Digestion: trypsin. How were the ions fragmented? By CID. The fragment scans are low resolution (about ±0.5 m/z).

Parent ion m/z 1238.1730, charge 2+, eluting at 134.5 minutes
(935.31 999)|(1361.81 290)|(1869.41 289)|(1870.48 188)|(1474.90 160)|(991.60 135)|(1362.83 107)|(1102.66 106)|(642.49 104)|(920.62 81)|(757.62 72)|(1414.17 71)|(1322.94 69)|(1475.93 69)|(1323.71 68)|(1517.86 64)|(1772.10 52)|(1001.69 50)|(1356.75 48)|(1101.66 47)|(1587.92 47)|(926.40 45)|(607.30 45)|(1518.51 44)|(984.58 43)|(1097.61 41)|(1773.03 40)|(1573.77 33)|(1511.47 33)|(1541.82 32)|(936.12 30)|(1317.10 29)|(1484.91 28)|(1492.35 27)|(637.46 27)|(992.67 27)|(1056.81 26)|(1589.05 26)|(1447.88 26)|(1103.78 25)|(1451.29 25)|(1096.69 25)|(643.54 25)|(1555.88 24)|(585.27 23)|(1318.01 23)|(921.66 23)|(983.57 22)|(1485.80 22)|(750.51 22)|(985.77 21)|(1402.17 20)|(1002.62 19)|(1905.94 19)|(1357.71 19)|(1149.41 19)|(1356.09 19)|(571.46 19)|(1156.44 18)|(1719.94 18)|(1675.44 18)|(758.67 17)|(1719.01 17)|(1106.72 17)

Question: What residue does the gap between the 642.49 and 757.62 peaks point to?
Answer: The two peaks differ by 115.13; this matches aspartate (D), residue mass 115.03.

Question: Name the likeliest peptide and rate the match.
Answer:
- SLYNEPPSLIEIQAYDAGLILR, probability 0.90

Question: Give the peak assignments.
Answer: [(571.46, "y5"), (607.30, "b5"), (642.49, "y6"), (643.54, "y6 isotope"), (757.62, "y7"), (758.67, "y7 isotope"), (920.62, "y8"), (921.66, "y8 isotope"), (935.31, "y17^2"), (983.57, "b9-H2O"), (984.58, "b9-NH3"), (985.77, "b9-NH3 isotope"), (991.60, "y9"), (992.67, "y9 isotope"), (1001.69, "b9"), (1002.62, "b9 isotope"), (1056.81, "y19^2"), (1096.69, "b10-H2O"), (1097.61, "b10-NH3"), (1101.66, "y10-H2O"), (1102.66, "y10-NH3"), (1103.78, "y10-NH3 isotope"), (1356.75, "b12"), (1357.71, "b12 isotope"), (1361.81, "y12"), (1362.83, "y12 isotope"), (1474.90, "y13"), (1475.93, "y13 isotope"), (1484.91, "b13"), (1485.80, "b13 isotope"), (1555.88, "b14"), (1587.92, "y14"), (1589.05, "y14 isotope"), (1719.01, "b15"), (1719.94, "b15 isotope"), (1772.10, "y16"), (1773.03, "y16 isotope")]

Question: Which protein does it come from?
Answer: Penicillin-binding protein activator (B9G79_00370, A0A1Z3N3S5, Bdellovibrio bacteriovorus), residues 476 to 497.

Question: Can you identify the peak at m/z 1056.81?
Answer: m/z 1056.81 is labelled y19^2, which refers to the last 19 residues (NEPPSLIEIQAYDAGLILR), charge 2+.

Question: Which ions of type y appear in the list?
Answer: y5, y6, y7, y8, y9, y12, y13, y14, y16, y17 and y19.